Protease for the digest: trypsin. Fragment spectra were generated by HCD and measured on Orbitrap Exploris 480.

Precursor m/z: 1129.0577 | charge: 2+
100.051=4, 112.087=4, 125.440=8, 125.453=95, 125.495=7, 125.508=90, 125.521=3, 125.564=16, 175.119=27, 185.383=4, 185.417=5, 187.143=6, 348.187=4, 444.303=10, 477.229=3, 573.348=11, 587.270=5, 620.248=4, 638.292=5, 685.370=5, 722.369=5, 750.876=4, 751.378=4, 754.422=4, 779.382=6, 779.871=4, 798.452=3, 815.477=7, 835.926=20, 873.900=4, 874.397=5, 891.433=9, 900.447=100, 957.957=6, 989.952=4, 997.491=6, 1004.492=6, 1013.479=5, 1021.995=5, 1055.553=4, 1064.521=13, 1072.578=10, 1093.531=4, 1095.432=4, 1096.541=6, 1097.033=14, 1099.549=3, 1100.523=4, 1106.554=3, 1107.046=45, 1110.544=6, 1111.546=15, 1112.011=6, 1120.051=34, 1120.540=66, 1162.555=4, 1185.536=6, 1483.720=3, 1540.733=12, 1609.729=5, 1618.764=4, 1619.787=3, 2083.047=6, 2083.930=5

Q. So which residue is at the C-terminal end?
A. Arginine, i.e. R.

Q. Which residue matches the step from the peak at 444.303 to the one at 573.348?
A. gap=129.045; residue=glutamate (E); residue mass=129.043

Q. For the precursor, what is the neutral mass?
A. From (m/z − 1.00728) × 2 we get 2256.101 Da.

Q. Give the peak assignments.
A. {"y1": 175.119, "y3": 444.303, "y4": 573.348, "y6": 815.477, "y8": 1072.578, "y12++": 722.369, "y13++": 750.876, "y14++": 779.382, "y15++": 835.926, "y16++": 900.447, "y17++": 957.957, "y18++": 1021.995, "b5": 587.270, "b12": 1185.536, "y5-NH3": 685.370, "y6-NH3": 798.452, "y8-NH3": 1055.553, "y13-NH3": 1483.720, "y14-NH3": 1540.733, "y16-H2O++": 891.433, "y18-NH3++": 1013.479, "a2": 187.143, "p-H2O++": 1120.051, "p-NH3++": 1120.540, "R-NH3 immonium": 112.087, "y13++ iso1": 751.378}

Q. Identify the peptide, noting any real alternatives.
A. TIQDELGGGGQEQEIEELRR (confident, 99%)

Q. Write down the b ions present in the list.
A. b5 and b12.

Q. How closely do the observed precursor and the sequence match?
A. The expected m/z is 1129.0564, making the error +1.2 ppm.

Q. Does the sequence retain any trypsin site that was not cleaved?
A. The count is 1, after R19.

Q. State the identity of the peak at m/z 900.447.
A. Identity of m/z 900.447: y16++ - the last 16 residues (ELGGGGQEQEIEELRR), charge 2+.